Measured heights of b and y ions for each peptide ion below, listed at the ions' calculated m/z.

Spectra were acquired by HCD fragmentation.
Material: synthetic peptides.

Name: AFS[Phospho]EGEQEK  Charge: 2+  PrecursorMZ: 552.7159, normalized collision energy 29
#1 590.278 <100> y5
#2 886.319 <94> y7
#3 219.113 <53> b2
#4 719.321 <43> y6
#5 147.113 <23> y1
#6 517.197 <17> y8^2
#7 404.214 <15> y3
#8 533.257 <13> y4
#9 276.155 <12> y2
#10 386.111 <11> b3

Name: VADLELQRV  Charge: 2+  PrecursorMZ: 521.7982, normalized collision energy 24
#1 872.484 <100> y7
#2 644.373 <65> y5
#3 171.113 <46> b2
#4 286.140 <44> b3
#5 515.330 <44> y4
#6 463.259 <34> b8^2
#7 943.521 <33> y8
#8 757.457 <27> y6
#9 402.246 <20> y3
#10 528.266 <15> b5
#11 118.086 <13> y1
#12 399.224 <13> b4
#13 274.187 <11> y2
#14 472.264 <6> y8^2
#15 769.409 <5> b7
#16 436.745 <4> y7^2

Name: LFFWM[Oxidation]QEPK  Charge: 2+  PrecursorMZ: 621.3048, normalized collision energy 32
#1 261.160 <100> b2
#2 981.450 <91> y7
#3 834.381 <77> y6
#4 244.166 <62> y2
#5 648.302 <61> y5
#6 491.229 <26> y7^2
#7 501.267 <20> y4
#8 417.694 <18> y6^2
#9 1128.518 <14> y8
#10 408.228 <10> b3
#11 373.208 <7> y3
#12 147.113 <6> y1
#13 564.763 <5> y8^2
#14 594.307 <3> b4

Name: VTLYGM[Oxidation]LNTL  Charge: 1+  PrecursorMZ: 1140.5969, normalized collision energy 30
#1 681.328 <100> b6
#2 534.292 <58> b5
#3 794.412 <51> b7
#4 827.397 <49> y7
#5 314.207 <42> b3
#6 908.455 <42> b8

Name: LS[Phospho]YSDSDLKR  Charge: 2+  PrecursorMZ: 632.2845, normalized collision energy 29
#1 820.416 <100> y7
#2 618.357 <45> y5
#3 733.384 <44> y6
#4 175.119 <28> y1
#5 410.712 <28> y7^2
#6 416.298 <28> y3
#7 492.243 <24> y8^2
#8 983.479 <21> y8
#9 531.325 <13> y4
#10 281.090 <8> b2
#11 303.214 <6> y2
#12 367.196 <6> y6^2
#13 575.742 <4> y9^2
#14 309.682 <3> y5^2
#15 1150.478 <2> y9

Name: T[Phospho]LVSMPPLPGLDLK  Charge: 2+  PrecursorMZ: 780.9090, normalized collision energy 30
#1 949.572 <100> y9
#2 1167.644 <25> y11
#3 394.174 <17> b3
#4 642.382 <16> y6
#5 475.289 <9> y9^2
#6 1080.612 <7> y10
#7 295.105 <4> b2
#8 852.519 <4> y8
#9 375.224 <3> y3
#10 481.206 <3> b4
#11 147.113 <2> y1
#12 260.197 <2> y2

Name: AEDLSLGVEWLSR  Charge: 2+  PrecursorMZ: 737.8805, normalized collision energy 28
#1 846.447 <100> y7
#2 316.114 <63> b3
#3 1046.563 <52> y9
#4 959.531 <37> y8
#5 690.357 <31> y5
#6 201.087 <17> b2
#7 561.314 <17> y4
#8 789.425 <16> y6
#9 262.151 <14> y2
#10 516.230 <14> b5
#11 429.198 <11> b4
#12 1274.674 <11> y11
#13 375.235 <9> y3
#14 629.314 <7> b6
#15 1159.647 <6> y10
#16 175.119 <4> y1
#17 686.336 <4> b7
#18 785.404 <3> b8
#19 914.447 <2> b9

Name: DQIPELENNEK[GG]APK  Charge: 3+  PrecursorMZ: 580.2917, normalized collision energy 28
#1 691.849 <100> y11^2
#2 244.093 <76> b2
#3 748.391 <21> y12^2
#4 244.166 <16> y2
#5 357.177 <9> b3
#6 914.469 <7> y7
#7 1156.596 <7> y9
#8 315.203 <6> y3
#9 1043.512 <6> y8
#10 557.341 <5> y4
#11 686.383 <4> y5
#12 800.426 <4> y6
#13 578.801 <3> y9^2
#14 583.272 <3> b5
#15 147.113 <2> y1
#16 643.323 <2> y10^2
#17 1285.638 <2> y10
#18 696.356 <1> b6

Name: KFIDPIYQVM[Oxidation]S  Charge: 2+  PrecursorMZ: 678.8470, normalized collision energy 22
#1 1104.609 <100> b9
#2 253.085 <90> y2
#3 626.326 <67> b10^2
#4 1005.540 <63> b8
#5 714.419 <48> b6
#6 552.808 <47> b9^2
#7 352.154 <43> y3
#8 504.282 <42> b4
#9 877.482 <41> b7
#10 643.276 <29> y5
#11 853.412 <27> y7
#12 480.212 <23> y4
#13 389.255 <20> b3
#14 503.274 <18> b8^2
#15 968.439 <12> y8
#16 601.334 <6> b5
#17 439.245 <5> b7^2
#18 1081.523 <2> y9
#19 756.360 <1> y6

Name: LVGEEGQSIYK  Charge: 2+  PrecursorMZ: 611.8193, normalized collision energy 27
#1 1010.479 <100> y9
#2 213.160 <26> b2
#3 824.415 <14> y7
#4 695.372 <12> y6
#5 555.277 <7> y10^2
#6 1109.547 <7> y10
#7 310.176 <6> y2
#8 953.457 <5> y8
#9 270.181 <4> b3
#10 510.292 <4> y4
#11 147.113 <2> y1
#12 399.224 <2> b4
#13 423.260 <1> y3
#14 638.351 <1> y5

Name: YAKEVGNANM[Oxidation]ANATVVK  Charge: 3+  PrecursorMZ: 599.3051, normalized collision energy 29
#1 702.414 <100> y7
#2 631.377 <87> y6
#3 147.113 <38> y1
#4 246.181 <38> y2
#5 849.450 <37> y8
#6 517.334 <33> y5
#7 547.750 <29> b10^2
#8 474.233 <28> b9^2
#9 833.415 <27> b8
#10 591.314 <25> b5
#11 446.297 <23> y4
#12 963.493 <21> y9
#13 235.108 <20> b2
#14 762.378 <19> b7
#15 482.250 <18> y9^2
#16 492.245 <18> b4
#17 947.458 <18> b9
#18 417.211 <14> b8^2
#19 345.250 <13> y3
#20 381.693 <13> b7^2
#21 648.335 <13> b6
#22 425.229 <12> y8^2
#23 781.404 <10> y15^2
#24 363.203 <7> b3
#25 517.769 <7> y10^2
#26 816.922 <7> y16^2
#27 583.269 <4> b11^2
#28 603.301 <3> y12^2
#29 726.333 <3> b14^2
#30 652.835 <2> y13^2
#31 675.809 <2> b13^2
#32 1034.530 <2> y10